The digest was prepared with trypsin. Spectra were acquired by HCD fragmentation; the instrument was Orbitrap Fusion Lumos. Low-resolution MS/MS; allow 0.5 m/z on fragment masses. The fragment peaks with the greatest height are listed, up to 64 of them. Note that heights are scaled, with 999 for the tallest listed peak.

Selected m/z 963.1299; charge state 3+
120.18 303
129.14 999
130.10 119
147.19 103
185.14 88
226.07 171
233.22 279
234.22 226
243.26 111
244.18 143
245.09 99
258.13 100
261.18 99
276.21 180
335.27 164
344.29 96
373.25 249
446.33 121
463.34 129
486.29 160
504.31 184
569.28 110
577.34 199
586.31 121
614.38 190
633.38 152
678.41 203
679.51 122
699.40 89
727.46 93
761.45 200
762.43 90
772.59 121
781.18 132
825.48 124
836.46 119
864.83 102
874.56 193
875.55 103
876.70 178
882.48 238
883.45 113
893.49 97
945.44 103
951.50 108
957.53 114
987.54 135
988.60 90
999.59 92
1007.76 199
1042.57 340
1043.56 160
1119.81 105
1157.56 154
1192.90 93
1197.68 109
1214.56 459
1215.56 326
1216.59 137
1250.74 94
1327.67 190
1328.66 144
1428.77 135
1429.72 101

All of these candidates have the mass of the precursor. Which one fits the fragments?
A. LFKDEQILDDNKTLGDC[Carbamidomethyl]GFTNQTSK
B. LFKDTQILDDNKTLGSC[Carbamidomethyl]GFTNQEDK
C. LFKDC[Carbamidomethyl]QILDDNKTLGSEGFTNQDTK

Option A.

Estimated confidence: 99%
Peak annotations: 120.18 (F immonium), 129.14 (y1-H2O), 147.19 (y1), 233.22 (a2), 234.22 (y2), 243.26 (b2-H2O), 261.18 (b2), 335.27 (y3), 446.33 (y4-NH3), 463.34 (y4), 486.29 (b4-H2O), 504.31 (b4), 577.34 (y5), 633.38 (b5), 678.41 (y6), 761.45 (b6), 762.43 (b6 isotope), 781.18 (b13++), 825.48 (y7), 874.56 (b7), 875.55 (b7 isotope), 876.70 (y23+++), 882.48 (y8), 883.45 (y8 isotope), 893.49 (y16++), 957.53 (p-H2O+++), 987.54 (b8), 988.60 (b8 isotope), 1007.76 (y18++), 1042.57 (y9), 1043.56 (y9 isotope), 1157.56 (y10), 1192.90 (y21++), 1214.56 (y11), 1215.56 (y11 isotope), 1327.67 (y12), 1328.66 (y12 isotope), 1428.77 (y13), 1429.72 (y13 isotope)